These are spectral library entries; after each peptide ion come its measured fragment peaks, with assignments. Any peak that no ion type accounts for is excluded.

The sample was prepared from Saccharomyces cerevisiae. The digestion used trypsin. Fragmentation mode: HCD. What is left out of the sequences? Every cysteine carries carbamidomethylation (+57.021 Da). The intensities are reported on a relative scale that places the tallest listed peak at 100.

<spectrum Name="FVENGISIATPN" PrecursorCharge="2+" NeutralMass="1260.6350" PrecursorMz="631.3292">
<moz>230.115 201.125 219.151 213.089 331.164 120.082 133.062 247.146 384.191 729.360 229.120 547.254 584.308 173.130 747.372 643.313 285.158 660.340 301.117 414.202 373.212 376.190 171.114</moz>
<abundance>100 15 10 10 10 9 5 5 5 5 5 3 3 2 2 2 2 2 2 2 2 2 1</abundance>
<ann>"y2" "int IS" "a2" "y2-NH3" "y3" "immonium F" "y1" "b2" "y4-H2O" "b7-H2O" "int VE" "b5" "y6-H2O" "int IS-CO" "b7" "b6-NH3" "int NGI" "b6" "int ENG" "int ENGI" "int SIAT" "b3" "int GI"</ann>
</spectrum>
Reliability: secure, 99%

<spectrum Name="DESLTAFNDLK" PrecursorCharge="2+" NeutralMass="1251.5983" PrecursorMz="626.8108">
<moz>808.426 217.084 245.079 314.101 707.378 1008.543 332.112 636.340 173.130 120.081 921.511 260.199 201.125 489.271 147.114 229.120 129.103 427.186 377.149 215.141 495.770 130.087 375.227 102.055 448.186 302.173 284.163 990.532</moz>
<abundance>100 71 70 62 46 46 41 35 30 27 21 20 19 16 15 14 13 12 10 8 8 7 7 6 6 6 5 4</abundance>
<ann>"y7" "a2" "b2" "b3-H2O" "y6" "y9" "b3" "y5" "int SL-CO" "immonium F" "y8" "y2" "int SL" "y4" "y1" "int DL" "y1-H2O" "b4-H2O" "int FND" "int LT" "y9-H2O++" "y1-NH3" "y3" "immonium E" "int AFND" "int SLT" "int SLT-H2O" "y9-H2O"</ann>
</spectrum>
Reliability: secure, 99%